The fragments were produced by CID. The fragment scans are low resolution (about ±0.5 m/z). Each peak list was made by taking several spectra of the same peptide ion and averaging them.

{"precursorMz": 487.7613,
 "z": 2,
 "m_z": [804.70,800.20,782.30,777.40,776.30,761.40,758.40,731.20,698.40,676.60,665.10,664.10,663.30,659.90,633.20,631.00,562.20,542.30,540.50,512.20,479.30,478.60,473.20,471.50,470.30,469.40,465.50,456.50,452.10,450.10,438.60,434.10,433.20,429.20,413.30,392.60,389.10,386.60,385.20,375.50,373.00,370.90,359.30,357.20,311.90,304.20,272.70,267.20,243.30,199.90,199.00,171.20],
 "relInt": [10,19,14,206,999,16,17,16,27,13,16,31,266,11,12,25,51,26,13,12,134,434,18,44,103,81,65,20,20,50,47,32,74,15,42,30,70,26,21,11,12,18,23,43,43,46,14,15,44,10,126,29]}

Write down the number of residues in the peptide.
Residues: 8.

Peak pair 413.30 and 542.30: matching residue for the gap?
gap=129.00; residue=glutamate (E); residue mass=129.04

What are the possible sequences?
VVLTEEER, confident

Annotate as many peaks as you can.
- 171.20: a2
- 199.00: b2
- 304.20: y2
- 413.30: b4
- 433.20: y3
- 478.60: parent-H2O²⁺
- 542.30: b5
- 562.20: y4
- 663.30: y5
- 776.30: y6
- 777.40: y6+i

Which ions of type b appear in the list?
b2, b4 and b5.